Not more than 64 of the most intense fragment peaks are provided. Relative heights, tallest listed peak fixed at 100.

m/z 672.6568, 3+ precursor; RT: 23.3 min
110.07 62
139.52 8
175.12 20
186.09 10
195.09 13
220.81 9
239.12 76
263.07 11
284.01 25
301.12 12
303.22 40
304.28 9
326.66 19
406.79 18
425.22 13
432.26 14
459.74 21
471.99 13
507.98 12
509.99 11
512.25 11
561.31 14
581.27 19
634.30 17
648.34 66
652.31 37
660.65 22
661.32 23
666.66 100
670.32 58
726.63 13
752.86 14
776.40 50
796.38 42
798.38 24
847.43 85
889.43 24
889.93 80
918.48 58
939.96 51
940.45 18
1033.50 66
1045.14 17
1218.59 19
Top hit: HTSVSSAQGQDAAQSEEKR, probability 0.99
PTMs: none
Formula: C79H130N28O34
Protein: Cornulin (CRNN, Q9UBG3)
Residues whose order the peaks leave open: S3-V4, S6-A7
Peak identities: 110.07 is imm(H) | 175.12 is y1 | 186.09 is int. QG | 239.12 is b2 | 301.12 is int. GQD | 303.22 is y2 | 326.66 is b7-H2O^2 | 425.22 is b4 | 432.26 is y3 | 459.74 is y8^2 | 512.25 is b5 | 561.31 is y4 | 581.27 is y10^2 | 648.34 is y5 | 652.31 is b7-H2O | 666.66 is precursor-H2O^3 | 670.32 is b7 | 752.86 is y14^2 | 776.40 is y6 | 796.38 is y15^2 | 798.38 is b8 | 847.43 is y7 | 889.43 is y17^2 | 918.48 is y8 | 939.96 is y18^2 | 1033.50 is y9 | 1218.59 is y11

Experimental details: The sample originates from Homo sapiens. Fragmentation method: HCD.